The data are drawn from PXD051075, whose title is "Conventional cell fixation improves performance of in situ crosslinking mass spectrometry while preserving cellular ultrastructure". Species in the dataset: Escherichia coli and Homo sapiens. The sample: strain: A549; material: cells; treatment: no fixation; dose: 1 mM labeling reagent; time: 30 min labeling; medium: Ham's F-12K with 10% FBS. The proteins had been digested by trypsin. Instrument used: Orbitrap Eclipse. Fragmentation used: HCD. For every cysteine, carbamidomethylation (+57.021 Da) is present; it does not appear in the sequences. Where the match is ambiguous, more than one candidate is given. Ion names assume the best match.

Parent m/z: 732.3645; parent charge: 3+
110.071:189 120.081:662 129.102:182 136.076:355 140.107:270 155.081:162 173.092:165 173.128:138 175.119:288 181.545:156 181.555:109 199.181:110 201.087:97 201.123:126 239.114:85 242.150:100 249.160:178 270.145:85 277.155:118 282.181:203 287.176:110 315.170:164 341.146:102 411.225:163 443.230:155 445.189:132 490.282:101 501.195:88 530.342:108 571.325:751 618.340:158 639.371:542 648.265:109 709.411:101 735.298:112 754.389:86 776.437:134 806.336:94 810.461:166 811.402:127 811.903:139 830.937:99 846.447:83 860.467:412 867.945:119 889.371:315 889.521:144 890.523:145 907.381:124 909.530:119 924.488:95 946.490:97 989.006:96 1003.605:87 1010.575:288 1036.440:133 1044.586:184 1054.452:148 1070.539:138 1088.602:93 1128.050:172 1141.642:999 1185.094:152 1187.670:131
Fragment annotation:
  175.119 y1 +R
  490.282 y4 +MLA
  618.340 y5 +Q
  860.467 y7 +EI
  1044.586 y8 +K[Propionyl]
  1141.642 y9 +P
  571.325 y9^2+
  239.114 b2 +HT
  501.195 b4 +MM
  648.265 b5 +F
  735.298 b6 +S
  806.336 b7 +A
  907.381 b8 +T
  1054.452 b9 +F
  889.371 b8-H2O
  445.189 b8-H2O^2+
  1036.440 b9-H2O
  155.081 internal AT-H2O
  173.092 internal AT
  242.150 internal IQ
  282.181 internal PK[Propionyl]
  411.225 internal PK[Propionyl]E
  110.071 Imm-H
  120.081 Imm-F
Matches:
- HTMMFSATFPK[Propionyl]EIQMLAR	fairly confident, 90%
PTMs: propionylation on K11
Molecular formula: C98H155N25O26S3
Theoretical neutral mass: 2194.0737 Da
Precursor mass error: -0.9 ppm
Share of listed intensity explained: 50%
Bond coverage: 12 of 17
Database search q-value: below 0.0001